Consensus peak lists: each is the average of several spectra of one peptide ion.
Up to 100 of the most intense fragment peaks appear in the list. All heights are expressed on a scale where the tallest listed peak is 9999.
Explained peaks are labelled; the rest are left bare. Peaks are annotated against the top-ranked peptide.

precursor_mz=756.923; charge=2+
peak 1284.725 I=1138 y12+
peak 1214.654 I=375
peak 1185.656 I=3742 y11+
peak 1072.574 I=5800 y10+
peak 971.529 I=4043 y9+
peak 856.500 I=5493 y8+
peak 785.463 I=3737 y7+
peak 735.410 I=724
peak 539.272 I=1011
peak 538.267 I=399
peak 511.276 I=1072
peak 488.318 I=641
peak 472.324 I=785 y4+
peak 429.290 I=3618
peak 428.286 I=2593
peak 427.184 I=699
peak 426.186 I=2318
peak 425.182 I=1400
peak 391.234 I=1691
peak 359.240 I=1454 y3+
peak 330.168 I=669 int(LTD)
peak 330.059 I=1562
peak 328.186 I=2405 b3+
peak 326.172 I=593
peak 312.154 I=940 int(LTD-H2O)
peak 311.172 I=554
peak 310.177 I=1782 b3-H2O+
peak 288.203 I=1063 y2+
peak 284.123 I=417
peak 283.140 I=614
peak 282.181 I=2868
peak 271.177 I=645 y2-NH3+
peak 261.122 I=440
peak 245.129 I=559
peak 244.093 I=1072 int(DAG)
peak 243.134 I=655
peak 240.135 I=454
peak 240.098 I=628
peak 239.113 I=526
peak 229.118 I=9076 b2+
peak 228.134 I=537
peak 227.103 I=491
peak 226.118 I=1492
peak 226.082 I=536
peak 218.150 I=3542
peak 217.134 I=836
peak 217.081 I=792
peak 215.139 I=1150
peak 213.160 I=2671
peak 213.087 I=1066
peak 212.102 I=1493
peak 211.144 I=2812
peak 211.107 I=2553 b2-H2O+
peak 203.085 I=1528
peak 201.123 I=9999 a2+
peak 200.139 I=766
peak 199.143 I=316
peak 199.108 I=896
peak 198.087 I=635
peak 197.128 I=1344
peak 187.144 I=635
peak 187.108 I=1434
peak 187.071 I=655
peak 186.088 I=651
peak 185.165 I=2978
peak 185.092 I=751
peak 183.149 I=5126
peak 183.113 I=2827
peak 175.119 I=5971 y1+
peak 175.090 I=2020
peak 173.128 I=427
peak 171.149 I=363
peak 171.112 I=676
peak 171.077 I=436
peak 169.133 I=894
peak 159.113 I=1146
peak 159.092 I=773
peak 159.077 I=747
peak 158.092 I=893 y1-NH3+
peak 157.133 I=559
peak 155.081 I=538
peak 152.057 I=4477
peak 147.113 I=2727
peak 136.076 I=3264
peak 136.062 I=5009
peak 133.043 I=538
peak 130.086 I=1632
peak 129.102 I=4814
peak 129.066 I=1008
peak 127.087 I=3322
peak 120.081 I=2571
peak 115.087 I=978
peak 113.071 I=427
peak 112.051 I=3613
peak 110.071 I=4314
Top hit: EVVLTDAGQQLALR
Conf.: secure, 99%
Mods: none
Theoretical neutral mass: 1511.8308 Da
Matched intensity: 36%
Protein's organism: Escherichia coli

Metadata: Species: Escherichia coli. Fragmentation | HCD.